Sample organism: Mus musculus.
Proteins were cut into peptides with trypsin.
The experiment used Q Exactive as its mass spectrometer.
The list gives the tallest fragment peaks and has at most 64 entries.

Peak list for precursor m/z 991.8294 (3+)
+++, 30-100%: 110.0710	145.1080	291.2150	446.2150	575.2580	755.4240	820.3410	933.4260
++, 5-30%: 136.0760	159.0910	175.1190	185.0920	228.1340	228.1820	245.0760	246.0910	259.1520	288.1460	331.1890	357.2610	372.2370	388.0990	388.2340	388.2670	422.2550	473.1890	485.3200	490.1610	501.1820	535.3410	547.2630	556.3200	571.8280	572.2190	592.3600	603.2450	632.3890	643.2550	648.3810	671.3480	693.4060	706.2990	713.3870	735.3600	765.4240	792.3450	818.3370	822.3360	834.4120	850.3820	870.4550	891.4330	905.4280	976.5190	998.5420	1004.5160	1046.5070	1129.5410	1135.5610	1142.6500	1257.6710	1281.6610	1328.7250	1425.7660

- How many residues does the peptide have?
  Residues: 21.

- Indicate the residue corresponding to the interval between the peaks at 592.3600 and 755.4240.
  Gap of 163.0640 observed, consistent with residue mass 163.0633 for tyrosine (Y).

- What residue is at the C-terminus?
  Residue: lysine (K).

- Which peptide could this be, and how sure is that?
  [iTRAQ4plex]-WDEMNILTTYHPADK[iTRAQ4plex]DYGLMK[iTRAQ4plex]
Confidence: 99%

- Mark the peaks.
  H immonium 110.07, Y immonium 136.08, cleaved tag 145.11, W immonium 159.09, NI internal 228.13, DE internal 245.08, MN internal 246.09, y1 291.22, b1 331.19, DK[iTRAQ4plex] internal 388.23, y2 422.26, b2 446.22, DEMN internal 490.16, y3 535.34, a3 547.26, PADK[iTRAQ4plex] internal 556.32, y7(2+) 571.83, b3 575.26, y4 592.36, PADK[iTRAQ4plex]D internal 671.35, b4 706.30, y10(2+) 713.39, y5 755.42, a5 792.35, b5 820.34, PADK[iTRAQ4plex]DY internal 834.41, y6 870.46, a6 905.43, b6 933.43, b7 1046.51, b8-H2O 1129.54, y7 1142.65, y8 1257.67, y10 1425.77

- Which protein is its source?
  Protein phosphatase 1, regulatory (inhibitor) subunit 2, pseudogene 5 (Ppp1r2-ps5, A0ABA7IW32), residues 157 to 177; it is shared, with other genes numbering 1.